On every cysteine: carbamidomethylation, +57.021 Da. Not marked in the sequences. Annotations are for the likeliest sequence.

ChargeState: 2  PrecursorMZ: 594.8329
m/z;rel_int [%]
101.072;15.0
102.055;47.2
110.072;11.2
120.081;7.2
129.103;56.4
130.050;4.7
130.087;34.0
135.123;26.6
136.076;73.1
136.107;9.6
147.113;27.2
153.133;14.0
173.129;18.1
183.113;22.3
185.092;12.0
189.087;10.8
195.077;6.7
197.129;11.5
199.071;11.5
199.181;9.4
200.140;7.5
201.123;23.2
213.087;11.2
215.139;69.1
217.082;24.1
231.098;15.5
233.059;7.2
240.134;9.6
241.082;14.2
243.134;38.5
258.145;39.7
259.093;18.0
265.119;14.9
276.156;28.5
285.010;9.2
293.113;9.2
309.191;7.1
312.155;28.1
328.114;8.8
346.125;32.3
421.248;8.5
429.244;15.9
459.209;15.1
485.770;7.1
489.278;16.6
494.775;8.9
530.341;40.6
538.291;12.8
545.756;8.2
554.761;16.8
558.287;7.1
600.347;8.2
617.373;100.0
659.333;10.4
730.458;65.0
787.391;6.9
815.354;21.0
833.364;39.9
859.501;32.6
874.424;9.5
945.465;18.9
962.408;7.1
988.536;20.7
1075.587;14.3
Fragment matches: 147.113 (y1 +K) | 530.341 (y5) | 617.373 (y6 +S) | 309.191 (y6(2+)) | 730.458 (y7 +L) | 859.501 (y8 +E) | 988.536 (y9 +E) | 494.775 (y9(2+)) | 538.291 (y10(2+) +S) | 201.123 (b2 +LS) | 459.209 (b4 +EE) | 129.103 (y1-18) | 130.087 (y1-17) | 600.347 (y6-17) | 421.248 (y8-18(2+)) | 485.770 (y9-18(2+)) | 183.113 (b2-18) | 312.155 (b3-18) | 173.129 (a2) | 240.134 (int(LSG-18)) | 258.145 (int(LSG)) | 328.114 (int(SEE-18)) | 346.125 (int(SEE)) | 102.055 (immonium E)
Leading candidate: LSEELSGGRLK - 99%
Modified residues: none
Monoisotopic mass: 1187.6510 Da
Error: +0.2 ppm
Explained intensity: 50%
Backbone bonds with an ion: 7 of 10
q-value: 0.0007
Protein match: Actin-related protein 3 (Actr3, Q99JY9)
Taxon: Mus musculus

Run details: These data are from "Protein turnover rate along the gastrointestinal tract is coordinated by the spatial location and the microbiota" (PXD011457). The sample under study is from Mus musculus. Sample conditions: treatment: germ-free. Protease for the digest: trypsin. Fragmented by HCD.